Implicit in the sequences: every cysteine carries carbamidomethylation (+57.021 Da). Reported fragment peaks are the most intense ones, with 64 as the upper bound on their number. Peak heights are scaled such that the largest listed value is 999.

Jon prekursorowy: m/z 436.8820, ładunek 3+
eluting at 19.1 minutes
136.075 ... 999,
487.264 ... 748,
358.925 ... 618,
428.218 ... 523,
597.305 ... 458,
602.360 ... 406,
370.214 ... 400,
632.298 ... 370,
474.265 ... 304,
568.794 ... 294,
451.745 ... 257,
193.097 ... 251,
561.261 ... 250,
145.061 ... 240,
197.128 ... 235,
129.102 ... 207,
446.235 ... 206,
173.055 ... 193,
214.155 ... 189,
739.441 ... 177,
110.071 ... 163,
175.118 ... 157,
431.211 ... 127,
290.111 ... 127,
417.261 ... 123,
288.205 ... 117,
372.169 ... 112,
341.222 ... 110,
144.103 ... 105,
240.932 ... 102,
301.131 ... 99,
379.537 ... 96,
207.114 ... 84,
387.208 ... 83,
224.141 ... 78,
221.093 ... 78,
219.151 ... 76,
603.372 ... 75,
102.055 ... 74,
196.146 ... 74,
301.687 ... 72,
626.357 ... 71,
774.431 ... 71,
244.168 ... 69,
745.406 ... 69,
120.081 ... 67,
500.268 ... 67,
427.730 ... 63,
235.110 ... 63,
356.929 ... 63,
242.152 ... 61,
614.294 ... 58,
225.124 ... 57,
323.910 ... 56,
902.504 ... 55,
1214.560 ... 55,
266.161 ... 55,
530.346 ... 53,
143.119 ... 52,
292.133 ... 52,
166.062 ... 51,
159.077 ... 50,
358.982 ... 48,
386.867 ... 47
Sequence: N[Deamidated]GYAYHKGELR, probability 0.99
Mods: deamidation on N1; Error: -1.3 ppm; Explained intensity: 50%; From protein: Contactin-1 (CNTN1, Q12860); Position in protein: 367-377; Observed mass: 1307.624 Da; Order not shown by the fragments: G8-E9
Peak identities:
136.075 ... 999 <imm. Y>,
487.264 ... 748 <y8++>,
358.925 ... 618 <unassigned>,
428.218 ... 523 <unassigned>,
597.305 ... 458 <y10++>,
602.360 ... 406 <y5+>,
370.214 ... 400 <y6++>,
632.298 ... 370 <unassigned>,
474.265 ... 304 <y4+>,
568.794 ... 294 <y9++>,
451.745 ... 257 <y7++>,
193.097 ... 251 <int. GY-CO>,
561.261 ... 250 <unassigned>,
145.061 ... 240 <a2+>,
197.128 ... 235 <unassigned>,
129.102 ... 207 <unassigned>,
446.235 ... 206 <unassigned>,
173.055 ... 193 <b2+>,
214.155 ... 189 <unassigned>,
739.441 ... 177 <unassigned>,
110.071 ... 163 <imm. H>,
175.118 ... 157 <y1+>,
431.211 ... 127 <unassigned>,
290.111 ... 127 <unassigned>,
417.261 ... 123 <unassigned>,
288.205 ... 117 <y2+>,
372.169 ... 112 <unassigned>,
341.222 ... 110 <unassigned>,
144.103 ... 105 <unassigned>,
240.932 ... 102 <unassigned>,
301.131 ... 99 <int. YH>,
379.537 ... 96 <unassigned>,
207.114 ... 84 <unassigned>,
387.208 ... 83 <unassigned>,
224.141 ... 78 <unassigned>,
221.093 ... 78 <int. GY>,
219.151 ... 76 <unassigned>,
603.372 ... 75 <unassigned>,
102.055 ... 74 <imm. E>,
196.146 ... 74 <unassigned>,
301.687 ... 72 <y5++>,
626.357 ... 71 <unassigned>,
774.431 ... 71 <unassigned>,
244.168 ... 69 <unassigned>,
745.406 ... 69 <unassigned>,
120.081 ... 67 <unassigned>,
500.268 ... 67 <unassigned>,
427.730 ... 63 <unassigned>,
235.110 ... 63 <unassigned>,
356.929 ... 63 <unassigned>,
242.152 ... 61 <unassigned>,
614.294 ... 58 <unassigned>,
225.124 ... 57 <unassigned>,
323.910 ... 56 <unassigned>,
902.504 ... 55 <unassigned>,
1214.560 ... 55 <unassigned>,
266.161 ... 55 <int. HK>,
530.346 ... 53 <unassigned>,
143.119 ... 52 <unassigned>,
292.133 ... 52 <unassigned>,
166.062 ... 51 <unassigned>,
159.077 ... 50 <unassigned>,
358.982 ... 48 <unassigned>,
386.867 ... 47 <unassigned>

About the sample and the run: The biological material was derived from Homo sapiens. Protein digestion was performed with trypsin. Ions fragmented via HCD.